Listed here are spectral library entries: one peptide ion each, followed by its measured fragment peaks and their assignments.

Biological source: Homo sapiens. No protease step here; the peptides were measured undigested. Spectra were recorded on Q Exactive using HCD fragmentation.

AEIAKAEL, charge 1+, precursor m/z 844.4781
69.8195	4	?
70.0659	6	?
72.0815	6	?
84.0814	31	immonium K-NH3
86.0970	19	immonium L/I
104.0712	3	?
122.0815	4	?
129.1023	68	?
147.1017	11	?
155.1180	4	?
183.1491	6	?
200.1394	57	int. AK
201.0873	29	b2
201.1231	3	?
230.1500	41	?
258.1455	5	?
272.1240	6	?
286.1759	6	a3
300.1555	13	?
311.2086	5	?
313.2235	14	int. IAK
314.1708	66	b3
329.2171	12	?
340.1880	3	?
342.1661	5	?
357.2133	18	a4
383.1931	10	?
384.2613	5	int. IAKA
385.2081	65	b4
400.2231	6	?
401.2036	34	?
428.2878	14	?
442.2675	4	y4-H2O
444.3170	10	?
456.2844	15	?
460.2769	46	y4
511.2892	4	?
513.3041	35	b5
527.3580	6	?
529.2988	23	?
531.3132	30	y5
541.3720	7	?
545.3672	10	?
555.3499	3	?
556.3469	8	a6
566.3311	26	b6-H2O
567.3265	3	?
569.3659	23	?
584.3405	87	b6
600.3748	7	?
610.3555	24	?
628.3661	100	?
631.3215	5	?
631.8235	4	?
640.4417	5	?
644.3965	13	y6
668.4333	27	?
685.3850	4	a7
695.3762	3	b7-H2O
699.4426	6	?
713.3823	59	b7
727.4340	48	?
755.4692	7	?
826.4794	10	?
P(correct): 99%